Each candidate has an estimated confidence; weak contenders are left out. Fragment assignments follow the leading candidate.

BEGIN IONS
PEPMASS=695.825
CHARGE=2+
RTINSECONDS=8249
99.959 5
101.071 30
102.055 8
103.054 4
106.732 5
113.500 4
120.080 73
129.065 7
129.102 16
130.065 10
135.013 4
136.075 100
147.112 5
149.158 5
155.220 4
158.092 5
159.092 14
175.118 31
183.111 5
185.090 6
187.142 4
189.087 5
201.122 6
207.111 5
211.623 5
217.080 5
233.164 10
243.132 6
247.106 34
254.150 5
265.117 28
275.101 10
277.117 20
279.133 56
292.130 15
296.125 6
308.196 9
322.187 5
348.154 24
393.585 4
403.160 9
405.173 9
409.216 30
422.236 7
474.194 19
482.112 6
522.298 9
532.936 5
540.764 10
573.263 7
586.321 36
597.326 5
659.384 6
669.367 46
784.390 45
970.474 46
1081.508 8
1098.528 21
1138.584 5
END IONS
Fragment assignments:
| m/z | ion |
|---|---|
| 136.08 | imm Y |
| 120.08 | imm F |
| 669.37 | y5 |
| 970.47 | y7 |
| 784.39 | y6 |
| 175.12 | y1 |
| 409.22 | y3 |
| 101.07 | imm Q |
| 265.12 | a2 |
| 1098.53 | y8 |
| 159.09 | imm W |
| 540.76 | y8-H2O²⁺ |
| 275.10 | b2-H2O |
| 522.30 | y4 |
| 403.16 | b3-H2O |
| 1081.51 | y8-NH3 |
| 102.06 | a1 |
| 201.12 | int LS |
| 183.11 | int LS-H2O |
| 322.19 | y2 |
| 158.09 | y1-NH3 |
Sequence: EYQWDFLSFR
Conf.: 99%
Mods: none; Calculated mass: 1389.6354 Da; Explained intensity: 58%; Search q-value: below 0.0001; Protein: Anion exchange protein (MEDL_18533, A0A8S3R493); Species: Mytilus edulis

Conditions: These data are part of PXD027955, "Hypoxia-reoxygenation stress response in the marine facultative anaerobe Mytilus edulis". The analysed material came from Mytilus edulis. The proteins underwent trypsin digestion. The mass spectrometer used for acquisition was Q Exactive.